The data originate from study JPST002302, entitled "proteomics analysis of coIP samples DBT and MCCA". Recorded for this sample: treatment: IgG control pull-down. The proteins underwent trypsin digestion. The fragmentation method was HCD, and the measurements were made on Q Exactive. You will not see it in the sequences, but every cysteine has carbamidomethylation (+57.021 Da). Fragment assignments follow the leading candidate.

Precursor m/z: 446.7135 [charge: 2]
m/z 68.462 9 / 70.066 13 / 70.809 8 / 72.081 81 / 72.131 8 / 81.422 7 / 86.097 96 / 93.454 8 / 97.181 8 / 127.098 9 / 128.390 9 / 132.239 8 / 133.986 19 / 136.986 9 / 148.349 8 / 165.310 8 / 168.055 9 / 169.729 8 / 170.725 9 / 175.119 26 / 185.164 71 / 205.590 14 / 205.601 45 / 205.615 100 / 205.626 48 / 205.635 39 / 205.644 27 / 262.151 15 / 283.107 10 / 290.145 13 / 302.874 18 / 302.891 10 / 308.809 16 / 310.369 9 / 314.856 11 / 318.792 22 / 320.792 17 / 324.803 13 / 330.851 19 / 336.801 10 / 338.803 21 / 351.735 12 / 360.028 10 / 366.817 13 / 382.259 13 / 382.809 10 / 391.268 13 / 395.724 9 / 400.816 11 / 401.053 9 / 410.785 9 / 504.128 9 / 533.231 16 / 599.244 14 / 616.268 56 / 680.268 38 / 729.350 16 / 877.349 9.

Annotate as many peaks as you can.
y1 at 175.119 | y2 at 290.145 | y4 at 533.231 | y5 at 680.268 | y5-CH4SO at 616.268 | y6-CH4SO at 729.350 | a2 at 185.164 | imm V at 72.081 | imm L/I at 86.097

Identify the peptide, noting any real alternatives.
VIM(ox)NEDR
ID confidence: 95%
Lower-ranked matches: -

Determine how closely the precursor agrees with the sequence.
Since the calculated m/z is 446.7133, the error works out to +0.5 ppm.

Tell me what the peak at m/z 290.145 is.
m/z 290.145 is due to y2, that is, the last 2 residues (DR), charge 1+.

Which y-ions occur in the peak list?
y1, y2, y4 and y5.